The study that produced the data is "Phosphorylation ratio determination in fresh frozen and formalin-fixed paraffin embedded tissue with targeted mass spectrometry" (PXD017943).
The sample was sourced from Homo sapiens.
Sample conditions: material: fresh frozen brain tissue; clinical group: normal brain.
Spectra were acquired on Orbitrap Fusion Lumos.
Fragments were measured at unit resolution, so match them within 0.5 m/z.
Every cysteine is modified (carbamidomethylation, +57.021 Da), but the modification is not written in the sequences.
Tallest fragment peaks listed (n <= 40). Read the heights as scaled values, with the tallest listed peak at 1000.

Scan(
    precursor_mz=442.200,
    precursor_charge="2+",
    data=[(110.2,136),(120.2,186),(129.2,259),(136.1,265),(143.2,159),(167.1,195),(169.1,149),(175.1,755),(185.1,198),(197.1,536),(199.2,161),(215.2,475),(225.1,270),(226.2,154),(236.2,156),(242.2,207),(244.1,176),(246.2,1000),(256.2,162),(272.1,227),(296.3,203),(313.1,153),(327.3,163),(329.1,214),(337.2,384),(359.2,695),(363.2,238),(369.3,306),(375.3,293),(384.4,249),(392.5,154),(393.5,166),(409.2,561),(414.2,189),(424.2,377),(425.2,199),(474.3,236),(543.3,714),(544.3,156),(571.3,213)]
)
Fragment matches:
y1	175.1
a2	215.2
b2-H2O	225.1
y2	246.2
y3	359.2
y4	474.3
y5-H3PO4	543.3
y5-H3PO4 M+1	544.3
Match: EIS[Phospho]DIAR [possible]; ELS[Phospho]DLAR [possible]
Precursor neutral mass: 882.385 Da